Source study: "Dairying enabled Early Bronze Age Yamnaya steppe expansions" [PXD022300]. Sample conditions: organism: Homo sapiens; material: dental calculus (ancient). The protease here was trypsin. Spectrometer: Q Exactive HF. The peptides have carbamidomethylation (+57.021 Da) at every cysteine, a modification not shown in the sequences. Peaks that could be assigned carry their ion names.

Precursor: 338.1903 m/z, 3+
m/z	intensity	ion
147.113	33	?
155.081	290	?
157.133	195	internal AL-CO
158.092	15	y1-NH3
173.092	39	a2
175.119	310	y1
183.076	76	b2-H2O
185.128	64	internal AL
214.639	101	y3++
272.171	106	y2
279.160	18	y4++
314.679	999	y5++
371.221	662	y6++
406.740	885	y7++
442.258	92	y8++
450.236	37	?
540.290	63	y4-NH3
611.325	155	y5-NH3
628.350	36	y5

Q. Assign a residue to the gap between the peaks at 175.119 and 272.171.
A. A gap of 97.052 fits proline (P), residue mass 97.053.

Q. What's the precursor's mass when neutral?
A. From (m/z − 1.00728) × 3 we get 1011.549 Da.

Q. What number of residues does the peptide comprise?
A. It contains 9 residues.

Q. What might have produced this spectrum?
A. EAALAERPR
Probability correct: 99%

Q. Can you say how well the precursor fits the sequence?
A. The m/z should be 338.1893 in theory, so the error is +2.9 ppm.

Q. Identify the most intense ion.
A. Peak m/z 314.679 -> y5++: the last 5 residues (AERPR), charge 2+.

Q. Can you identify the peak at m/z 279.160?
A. m/z 279.160 is y4++: the last 4 residues (ERPR), charge 2+.